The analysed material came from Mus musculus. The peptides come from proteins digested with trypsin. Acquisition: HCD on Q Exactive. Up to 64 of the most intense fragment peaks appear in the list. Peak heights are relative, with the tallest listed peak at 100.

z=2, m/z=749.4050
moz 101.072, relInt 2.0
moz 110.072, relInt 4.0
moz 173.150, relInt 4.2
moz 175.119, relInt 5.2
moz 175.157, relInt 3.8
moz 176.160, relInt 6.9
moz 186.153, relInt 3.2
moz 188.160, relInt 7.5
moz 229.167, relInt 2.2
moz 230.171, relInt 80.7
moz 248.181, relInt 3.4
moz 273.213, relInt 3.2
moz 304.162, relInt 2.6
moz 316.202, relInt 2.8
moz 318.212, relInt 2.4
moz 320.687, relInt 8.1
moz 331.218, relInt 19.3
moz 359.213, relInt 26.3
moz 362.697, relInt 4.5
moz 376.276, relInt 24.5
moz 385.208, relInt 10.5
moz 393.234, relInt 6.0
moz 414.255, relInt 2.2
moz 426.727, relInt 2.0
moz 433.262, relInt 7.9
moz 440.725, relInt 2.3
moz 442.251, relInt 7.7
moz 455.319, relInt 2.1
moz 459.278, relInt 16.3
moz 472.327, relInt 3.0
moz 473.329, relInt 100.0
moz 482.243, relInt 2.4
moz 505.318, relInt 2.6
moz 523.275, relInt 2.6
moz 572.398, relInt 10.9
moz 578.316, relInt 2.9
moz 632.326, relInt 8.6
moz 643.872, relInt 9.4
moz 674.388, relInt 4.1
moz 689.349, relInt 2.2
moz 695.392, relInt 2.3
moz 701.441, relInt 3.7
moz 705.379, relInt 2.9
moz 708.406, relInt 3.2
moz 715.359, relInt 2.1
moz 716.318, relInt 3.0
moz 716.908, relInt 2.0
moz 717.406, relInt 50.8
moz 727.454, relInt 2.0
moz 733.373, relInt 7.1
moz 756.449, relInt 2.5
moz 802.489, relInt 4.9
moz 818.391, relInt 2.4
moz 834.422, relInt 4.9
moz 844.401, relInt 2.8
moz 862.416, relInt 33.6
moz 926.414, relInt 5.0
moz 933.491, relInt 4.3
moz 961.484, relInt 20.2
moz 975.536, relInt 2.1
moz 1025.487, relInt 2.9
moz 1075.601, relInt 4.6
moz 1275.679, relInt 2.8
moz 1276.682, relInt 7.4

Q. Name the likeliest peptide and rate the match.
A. [+229.1629]-EM[+15.9949]W[+3.9949]TEVPK[+229.1629] (confidence 0.90)

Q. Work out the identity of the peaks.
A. 473.329 = y2; 230.171 = intact tag; 717.406 = p-CH4SO^2+; 862.416 = b5-CH4SO; 359.213 = b1; 376.276 = y1; 961.484 = b6-CH4SO; 331.218 = a1; 572.398 = y3; 632.326 = b3-CH4SO; 442.251 = b2-CH4SO; 733.373 = b4-CH4SO; 393.234 = y5-NH3^2+; 926.414 = b5; 802.489 = y5; 1075.601 = y7-CH4SO; 701.441 = y4; 1025.487 = b6; 455.319 = y2-H2O; 975.536 = y6-NH3

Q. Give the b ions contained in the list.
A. b1, b5 and b6.

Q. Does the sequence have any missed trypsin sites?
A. No, none.